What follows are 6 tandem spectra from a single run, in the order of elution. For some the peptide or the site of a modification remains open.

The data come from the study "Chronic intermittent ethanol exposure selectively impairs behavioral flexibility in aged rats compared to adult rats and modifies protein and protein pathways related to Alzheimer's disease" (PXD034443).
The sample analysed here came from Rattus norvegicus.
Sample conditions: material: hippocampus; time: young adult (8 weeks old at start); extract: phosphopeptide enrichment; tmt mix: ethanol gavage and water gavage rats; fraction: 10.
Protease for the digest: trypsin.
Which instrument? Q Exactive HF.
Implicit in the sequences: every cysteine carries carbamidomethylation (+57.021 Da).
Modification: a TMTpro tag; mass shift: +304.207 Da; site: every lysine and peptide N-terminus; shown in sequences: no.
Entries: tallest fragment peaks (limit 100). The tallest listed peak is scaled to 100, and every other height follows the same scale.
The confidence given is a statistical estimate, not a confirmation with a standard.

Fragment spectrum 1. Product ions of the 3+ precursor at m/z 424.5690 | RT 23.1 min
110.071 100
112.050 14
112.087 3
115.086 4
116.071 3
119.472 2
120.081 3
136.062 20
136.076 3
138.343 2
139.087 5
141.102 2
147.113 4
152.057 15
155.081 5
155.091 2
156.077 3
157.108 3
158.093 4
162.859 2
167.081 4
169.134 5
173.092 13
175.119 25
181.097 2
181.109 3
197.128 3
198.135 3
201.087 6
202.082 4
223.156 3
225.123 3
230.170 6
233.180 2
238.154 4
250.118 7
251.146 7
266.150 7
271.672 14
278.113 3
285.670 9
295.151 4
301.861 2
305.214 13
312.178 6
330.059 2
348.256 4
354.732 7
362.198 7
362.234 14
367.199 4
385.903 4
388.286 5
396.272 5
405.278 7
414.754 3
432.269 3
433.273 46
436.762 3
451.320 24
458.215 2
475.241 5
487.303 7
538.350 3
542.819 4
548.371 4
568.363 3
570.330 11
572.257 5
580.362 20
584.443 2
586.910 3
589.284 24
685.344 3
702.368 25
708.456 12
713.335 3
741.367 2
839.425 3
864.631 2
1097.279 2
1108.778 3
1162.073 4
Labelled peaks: 110.07: immonium H | 433.27: b2 | 702.37: y5 | 175.12: y1 | 589.28: y4 | 362.23: b1 | 305.21: tag ion | 570.33: b3 | 285.67: b3++ | 405.28: a2 | 250.12: int(NY-CO) | 312.18: y2 | 475.24: y3 | 572.26: y4-NH3 | 158.09: y1-NH3 | 839.43: y6 | 112.09: immonium R-NH3 | 278.11: int(NY) | 136.08: immonium Y | 685.34: y5-NH3 | 157.11: y1-H2O | 458.22: y3-NH3
Sequence: GAHLNYHR
Conf.: confident
Intensity explained: 50%; Cleavages seen: 7 of 7; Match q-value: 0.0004; Protein's organism: Rattus norvegicus

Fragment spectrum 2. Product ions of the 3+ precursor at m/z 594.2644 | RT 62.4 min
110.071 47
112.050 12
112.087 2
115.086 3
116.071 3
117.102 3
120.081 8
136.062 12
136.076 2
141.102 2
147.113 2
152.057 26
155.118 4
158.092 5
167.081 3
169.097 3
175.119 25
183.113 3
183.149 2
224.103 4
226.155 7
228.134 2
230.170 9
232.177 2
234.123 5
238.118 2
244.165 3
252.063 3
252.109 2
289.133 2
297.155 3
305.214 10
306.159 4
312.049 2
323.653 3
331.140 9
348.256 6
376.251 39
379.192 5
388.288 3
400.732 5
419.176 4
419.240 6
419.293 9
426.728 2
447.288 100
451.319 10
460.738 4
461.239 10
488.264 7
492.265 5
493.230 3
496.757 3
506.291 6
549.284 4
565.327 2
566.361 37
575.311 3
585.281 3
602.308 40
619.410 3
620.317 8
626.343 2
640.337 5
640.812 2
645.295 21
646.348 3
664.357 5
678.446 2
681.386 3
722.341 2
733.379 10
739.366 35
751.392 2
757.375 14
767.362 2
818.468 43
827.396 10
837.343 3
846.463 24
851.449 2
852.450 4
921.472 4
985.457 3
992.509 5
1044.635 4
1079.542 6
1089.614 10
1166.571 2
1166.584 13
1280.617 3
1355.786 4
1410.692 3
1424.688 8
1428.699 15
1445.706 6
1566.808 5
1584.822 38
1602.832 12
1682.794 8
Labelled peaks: 110.07: immonium H | 602.31: y5-H3PO4 | 739.37: y6-H3PO4 | 175.12: y1 | 846.46: b7-H3PO4 | 733.38: b6-H3PO4 | 305.21: tag ion | 488.26: y4-H3PO4 | 419.24: y3 | 506.29: b3 | 492.27: b8-H3PO4++ | 664.36: b5 | 158.09: y1-NH3 | 549.28: b9-H3PO4++ | 852.45: y7-H3PO4 | 419.18: y6++ | 306.16: y2 | 837.34: y6 | 575.31: b4-H2O | 646.35: b5-H2O | 426.73: y7-H3PO4++ | 289.13: y2-NH3 | 112.09: immonium R-NH3
Sequence: GGSSAS[Phospho]LHNS[Phospho]LMR
Conf.: fairly confident
Intensity explained: 28%; Cleavages seen: 6 of 12; Protein's organism: Rattus norvegicus

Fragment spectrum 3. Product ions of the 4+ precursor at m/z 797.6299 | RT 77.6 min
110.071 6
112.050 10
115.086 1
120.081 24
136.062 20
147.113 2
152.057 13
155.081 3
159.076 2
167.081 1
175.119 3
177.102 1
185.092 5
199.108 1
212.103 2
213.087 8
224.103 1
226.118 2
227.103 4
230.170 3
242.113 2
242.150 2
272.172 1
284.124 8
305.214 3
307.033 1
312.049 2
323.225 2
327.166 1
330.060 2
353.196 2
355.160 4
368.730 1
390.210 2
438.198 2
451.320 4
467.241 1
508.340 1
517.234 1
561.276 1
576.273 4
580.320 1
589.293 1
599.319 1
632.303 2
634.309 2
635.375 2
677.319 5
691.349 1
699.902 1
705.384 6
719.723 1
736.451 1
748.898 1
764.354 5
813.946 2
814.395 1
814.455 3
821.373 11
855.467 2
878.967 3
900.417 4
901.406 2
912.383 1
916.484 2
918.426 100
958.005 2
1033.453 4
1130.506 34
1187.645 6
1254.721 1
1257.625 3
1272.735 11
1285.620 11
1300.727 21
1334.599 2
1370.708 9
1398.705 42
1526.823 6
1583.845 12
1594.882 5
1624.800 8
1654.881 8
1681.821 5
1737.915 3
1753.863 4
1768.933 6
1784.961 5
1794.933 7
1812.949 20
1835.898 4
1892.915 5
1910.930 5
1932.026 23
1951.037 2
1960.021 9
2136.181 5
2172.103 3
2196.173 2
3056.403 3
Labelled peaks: 918.43: y9 | 1398.71: b9 | 1130.51: y11 | 120.08: immonium F | 1300.73: b9-H3PO4 | 1812.95: b15-H3PO4 | 1583.85: b12-H3PO4 | 1285.62: b8 | 821.37: y8 | 1960.02: b16-H3PO4 | 1370.71: a9 | 1654.88: b13-H3PO4 | 213.09: int(PD) | 1624.80: b11 | 284.12: int(PEG) | 705.38: b3 | 1526.82: b11-H3PO4 | 1187.65: b8-H3PO4 | 185.09: int(PD-CO) | 1910.93: b15 | 1681.82: b12 | 677.32: y6 | 1892.92: b15-H2O | 764.35: y7 | 1033.45: y10 | 900.42: y9-H2O | 227.10: int(PE) | 1835.90: b14-H2O | 355.16: int(PEGA) | 576.27: y5 | 2172.10: b18-H3PO4 | 1257.63: b22-H3PO4++ | 175.12: y1 | 155.08: int(PG) | 305.21: tag ion | 901.41: y9-NH3 | 159.08: int(TG) | 390.21: y3 | 1334.60: y13 | 242.11: int(PGS) | 634.31: b8-H2O++ | 353.20: b3++ | 561.28: b12+++ | 691.35: b9-NH3++ | 199.11: int(PE-CO) | 224.10: int(PGS-H2O) | 517.23: y10++
Sequence: REDSRGS[Phospho]LIPEGATGFPDPGSTGENTR
Conf.: tentative
Close rivals: REDS[Phospho]RGSLIPEGATGFPDPGSTGENTR (tentative)
Protein's organism: Rattus norvegicus

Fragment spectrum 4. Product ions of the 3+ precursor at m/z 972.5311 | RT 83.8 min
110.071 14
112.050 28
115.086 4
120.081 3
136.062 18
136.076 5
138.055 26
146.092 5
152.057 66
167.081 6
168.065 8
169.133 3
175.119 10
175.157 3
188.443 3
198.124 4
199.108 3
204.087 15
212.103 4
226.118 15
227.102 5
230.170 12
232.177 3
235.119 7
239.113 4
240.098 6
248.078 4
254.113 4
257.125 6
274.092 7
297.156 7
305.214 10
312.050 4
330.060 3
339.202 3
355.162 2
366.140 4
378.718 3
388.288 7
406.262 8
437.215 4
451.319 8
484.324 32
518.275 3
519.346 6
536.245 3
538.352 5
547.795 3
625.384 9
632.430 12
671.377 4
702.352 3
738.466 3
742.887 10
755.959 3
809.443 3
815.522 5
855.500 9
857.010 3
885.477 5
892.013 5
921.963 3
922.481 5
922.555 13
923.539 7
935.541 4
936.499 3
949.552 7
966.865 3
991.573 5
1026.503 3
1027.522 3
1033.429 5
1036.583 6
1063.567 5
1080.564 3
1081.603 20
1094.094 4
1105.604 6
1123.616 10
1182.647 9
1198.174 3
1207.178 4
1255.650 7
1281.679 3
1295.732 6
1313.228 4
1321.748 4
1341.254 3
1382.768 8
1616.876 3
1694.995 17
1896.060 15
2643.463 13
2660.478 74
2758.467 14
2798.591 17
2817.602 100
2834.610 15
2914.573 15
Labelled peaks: 1695.00: y11-H3PO4 | 1896.06: b13-H3PO4 | 922.56: y6 | 632.43: b3 | 1123.62: b8 | 305.21: tag ion | 625.38: y3 | 406.26: b1 | 451.32: y1 | 949.55: b6 | 1105.60: b8-H2O | 1036.58: b7 | 519.35: b2 | 991.57: y7-H3PO4 | 538.35: y2 | 738.47: y4 | 1080.56: b15-H2O++ | 755.96: y9-H3PO4++
Sequence: TLLSETSSPSSKS[Phospho]PSLSSK
Conf.: fairly confident
Intensity explained: 16%; Cleavages seen: 11 of 18; Protein's organism: Rattus norvegicus

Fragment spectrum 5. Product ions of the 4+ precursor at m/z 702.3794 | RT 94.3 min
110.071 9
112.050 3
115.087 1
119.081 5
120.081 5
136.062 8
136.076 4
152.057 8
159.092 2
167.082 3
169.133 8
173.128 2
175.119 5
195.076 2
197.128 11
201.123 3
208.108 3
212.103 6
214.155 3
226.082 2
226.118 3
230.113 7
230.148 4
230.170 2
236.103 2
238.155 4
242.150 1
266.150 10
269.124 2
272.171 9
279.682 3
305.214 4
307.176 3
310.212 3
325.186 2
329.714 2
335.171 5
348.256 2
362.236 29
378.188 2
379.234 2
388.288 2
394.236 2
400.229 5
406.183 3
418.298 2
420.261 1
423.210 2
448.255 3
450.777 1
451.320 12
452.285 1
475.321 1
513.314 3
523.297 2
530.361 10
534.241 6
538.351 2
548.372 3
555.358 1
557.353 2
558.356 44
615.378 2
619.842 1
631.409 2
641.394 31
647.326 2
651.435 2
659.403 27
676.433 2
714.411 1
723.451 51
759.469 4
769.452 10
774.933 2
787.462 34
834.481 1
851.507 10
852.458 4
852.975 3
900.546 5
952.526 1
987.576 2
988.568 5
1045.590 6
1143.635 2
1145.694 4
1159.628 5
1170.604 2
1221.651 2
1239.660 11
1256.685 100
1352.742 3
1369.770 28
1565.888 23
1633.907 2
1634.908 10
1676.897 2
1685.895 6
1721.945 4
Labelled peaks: 1256.69: y11 | 723.45: y6 | 558.36: b3 | 787.46: b5 | 641.39: b4-H2O | 362.24: b1 | 1369.77: y12 | 659.40: b4 | 1565.89: y14 | 197.13: int(PV) | 1239.66: y11-NH3 | 769.45: b5-H2O | 851.51: y7 | 1634.91: y15-H3PO4 | 530.36: a3 | 272.17: y2 | 110.07: immonium H | 169.13: int(PV-CO) | 230.11: int(TQ) | 534.24: int(PNGHQ) | 212.10: int(PN) | 1045.59: y9 | 900.55: b6 | 1159.63: y10 | 175.12: y1 | 988.57: y8 | 400.23: y3 | 305.21: tag ion | 1721.95: y16-H3PO4 | 759.47: a5 | 1352.74: y12-NH3 | 513.31: y4 | 406.18: int(PNGH) | 310.21: int(PVL) | 201.12: int(VT) | 214.16: int(QL-CO) | 226.12: int(QP) | 269.12: int(PNG) | 631.41: a4 | 325.19: int(LPN) | 987.58: b7 | 523.30: y9++ | 774.93: y14-NH3++ | 1143.64: b9-H3PO4 | 173.13: int(VT-CO) | 242.15: int(QL) | 834.48: y7-NH3 | 452.29: int(QPLL)
Sequence: GPVTQLSSS[Phospho]PVLPNGHQPLLQPR
Conf.: fairly confident
Close rivals: GPVTQLSS[Phospho]SPVLPNGHQPLLQPR (doubtful)
Intensity explained: 78%; Cleavages seen: 18 of 22

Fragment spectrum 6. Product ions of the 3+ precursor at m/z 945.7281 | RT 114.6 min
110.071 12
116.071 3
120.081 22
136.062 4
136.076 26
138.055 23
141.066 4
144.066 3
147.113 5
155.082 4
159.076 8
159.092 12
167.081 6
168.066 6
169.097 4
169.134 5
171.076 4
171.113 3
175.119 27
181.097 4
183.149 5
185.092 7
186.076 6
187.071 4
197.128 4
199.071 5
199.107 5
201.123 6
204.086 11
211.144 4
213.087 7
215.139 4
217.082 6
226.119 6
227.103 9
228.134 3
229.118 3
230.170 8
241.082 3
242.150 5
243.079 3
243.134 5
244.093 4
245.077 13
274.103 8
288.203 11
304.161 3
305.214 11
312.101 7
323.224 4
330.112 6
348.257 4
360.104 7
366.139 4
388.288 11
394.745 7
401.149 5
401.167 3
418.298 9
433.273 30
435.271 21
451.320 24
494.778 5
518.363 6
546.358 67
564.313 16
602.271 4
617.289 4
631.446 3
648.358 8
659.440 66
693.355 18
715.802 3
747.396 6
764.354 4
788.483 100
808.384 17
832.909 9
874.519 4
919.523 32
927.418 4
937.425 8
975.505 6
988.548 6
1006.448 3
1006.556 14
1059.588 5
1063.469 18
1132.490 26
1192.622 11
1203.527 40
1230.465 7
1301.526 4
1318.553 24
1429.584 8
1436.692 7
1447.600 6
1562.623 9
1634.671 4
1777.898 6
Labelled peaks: 788.48: b4 | 546.36: b2 | 659.44: b3 | 919.52: b5 | 433.27: b1 | 175.12: y1 | 120.08: immonium F | 435.27: y3 | 693.36: y5 | 1063.47: y9-H3PO4 | 808.38: y6 | 564.31: y4 | 1006.56: b6 | 245.08: int(DE) | 1192.62: b8 | 305.21: tag ion | 288.20: y2 | 937.43: y7 | 274.10: int(SAD) | 159.08: int(SA) | 1230.47: y10-H3PO4 | 1436.69: b10 | 360.10: int(DED) | 988.55: b6-H2O | 217.08: int(DE-CO) | 518.36: a2 | 1059.59: b7-H2O | 243.13: int(IE) | 187.07: int(AD) | 215.14: int(IE-CO) | 141.07: int(SA-H2O) | 631.45: a3 | 1006.45: y8-H3PO4
Sequence: QIIEMSADEDAS[Phospho]GS[Phospho]EDEEFIR
Conf.: confident
Intensity explained: 54%; Cleavages seen: 15 of 20; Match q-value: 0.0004; Protein's organism: Rattus norvegicus